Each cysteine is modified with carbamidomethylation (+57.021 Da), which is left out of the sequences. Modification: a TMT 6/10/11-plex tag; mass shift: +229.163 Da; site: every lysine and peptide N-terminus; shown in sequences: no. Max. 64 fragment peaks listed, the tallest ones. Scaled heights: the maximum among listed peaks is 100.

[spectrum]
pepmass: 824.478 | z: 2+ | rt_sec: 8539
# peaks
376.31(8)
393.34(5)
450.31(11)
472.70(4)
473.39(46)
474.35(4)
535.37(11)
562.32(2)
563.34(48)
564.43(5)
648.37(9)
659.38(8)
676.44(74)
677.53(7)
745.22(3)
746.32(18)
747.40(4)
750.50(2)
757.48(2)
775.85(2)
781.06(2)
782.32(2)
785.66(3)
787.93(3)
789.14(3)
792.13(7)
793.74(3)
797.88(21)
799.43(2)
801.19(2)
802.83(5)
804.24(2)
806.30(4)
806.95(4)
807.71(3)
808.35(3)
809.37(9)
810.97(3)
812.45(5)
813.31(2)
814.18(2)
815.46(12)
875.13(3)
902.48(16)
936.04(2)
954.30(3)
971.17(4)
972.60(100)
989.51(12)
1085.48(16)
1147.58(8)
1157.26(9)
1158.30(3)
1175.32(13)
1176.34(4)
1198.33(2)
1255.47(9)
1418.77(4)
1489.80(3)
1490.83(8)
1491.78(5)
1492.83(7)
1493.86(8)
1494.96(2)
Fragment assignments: y1 (376.31), b1 (393.34), b2 (450.31), y2 (473.39), y2 M+1 (474.35), a3 (535.37), b3 (563.34), b3 M+1 (564.43), a4 (648.37), y3 (659.38), b4 (676.44), b4 M+1 (677.53), y4 (746.32), y4 M+1 (747.40), parent-H2O(2+) (815.46), b6 (902.48), y6 (972.60), b7 (989.51), y7 (1085.48), a8 (1147.58), b8 (1175.32), b8 M+1 (1176.34), y9 (1255.47)
Assignment: YGLLPESWPK, secure, 99%
Modified residues: only the fixed ones
Theoretical neutral mass: 1646.9438 Da
Intensity explained: 73%
Bond coverage: 8 of 9
Protein: Zinc finger and BTB domain-containing protein 10 (ZBTB10, Q96DT7)
Position in protein: 697-706
Taxon: Homo sapiens
Neutral mass: 1646.941 Da
Residues the ladder does not order: P5-E6

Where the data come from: Species of origin: Homo sapiens. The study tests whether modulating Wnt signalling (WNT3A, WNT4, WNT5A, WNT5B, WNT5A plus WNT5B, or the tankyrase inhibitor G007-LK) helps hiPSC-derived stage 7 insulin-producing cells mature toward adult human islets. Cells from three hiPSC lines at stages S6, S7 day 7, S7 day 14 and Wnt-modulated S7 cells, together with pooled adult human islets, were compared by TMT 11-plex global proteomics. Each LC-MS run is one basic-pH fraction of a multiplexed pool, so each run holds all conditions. Recorded for this sample: run type: fraction series; material: hiPSC-derived pancreatic endocrine cells and adult pancreatic islets (mixed in TMT pool); extract: basic pH reversed-phase peptide fraction. The peptides come from proteins digested with trypsin. Measured on Orbitrap Fusion (CID). The fragment scans are low resolution (about ±0.5 m/z).